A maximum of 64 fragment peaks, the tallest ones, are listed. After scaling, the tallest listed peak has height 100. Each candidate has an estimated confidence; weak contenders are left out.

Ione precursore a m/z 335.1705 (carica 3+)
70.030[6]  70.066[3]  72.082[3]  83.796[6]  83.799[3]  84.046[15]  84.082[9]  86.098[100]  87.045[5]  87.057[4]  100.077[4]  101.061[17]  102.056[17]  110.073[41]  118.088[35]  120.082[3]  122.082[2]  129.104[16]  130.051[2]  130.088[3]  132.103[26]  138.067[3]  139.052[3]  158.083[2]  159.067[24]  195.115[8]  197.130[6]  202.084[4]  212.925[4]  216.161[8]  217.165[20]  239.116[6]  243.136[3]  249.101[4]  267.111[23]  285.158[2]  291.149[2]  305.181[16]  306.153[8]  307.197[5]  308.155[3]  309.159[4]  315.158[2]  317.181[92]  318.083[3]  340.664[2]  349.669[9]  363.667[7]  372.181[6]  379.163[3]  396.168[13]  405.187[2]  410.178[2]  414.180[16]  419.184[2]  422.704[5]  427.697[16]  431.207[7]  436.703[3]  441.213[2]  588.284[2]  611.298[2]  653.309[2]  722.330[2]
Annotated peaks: y1 132.103 | b2 267.111 | b3 414.180 | b5++ 315.158 | b6++ 372.181 | b7++ 436.703 | y2-H2O 243.136 | b2-H2O 249.101 | b3-H2O 396.168 | b5-H2O 611.298 | b5-H2O++ 306.153 | b6-NH3++ 363.667 | b7-H2O++ 427.697 | a2 239.116 | internal-SN 202.084 | imm. E-H2O 84.046 | imm. K-NH3 84.082 | imm. L/I 86.098 | imm. N 87.057 | imm. E 102.056 | imm. H 110.073 | imm. F 120.082
Best candidate: HEFKSNEL
Est. probability: 99%
Lower-ranked matches: none
Mods: none
Chemical formula: C44H66N12O15
Monoisotopic mass: 1002.4771 Da
Precursor mass error: +12.5 ppm
Source protein: Exportin-2 (CSE1L, P55060)
Position in protein: 162-169

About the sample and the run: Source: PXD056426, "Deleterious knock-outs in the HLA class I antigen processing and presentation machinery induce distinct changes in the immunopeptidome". The specimen is from Homo sapiens. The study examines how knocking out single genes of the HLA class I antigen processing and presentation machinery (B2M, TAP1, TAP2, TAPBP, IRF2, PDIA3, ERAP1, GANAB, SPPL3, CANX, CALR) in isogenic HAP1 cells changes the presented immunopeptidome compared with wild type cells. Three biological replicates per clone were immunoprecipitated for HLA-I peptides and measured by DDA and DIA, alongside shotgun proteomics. Sample conditions: strain: HAP1; material: cultured cells; extract: HLA class I immunopeptides (W6/32 immunoprecipitation). The peptides were analyzed without enzymatic digestion. Instrument: Q Exactive HF (fragmentation by HCD).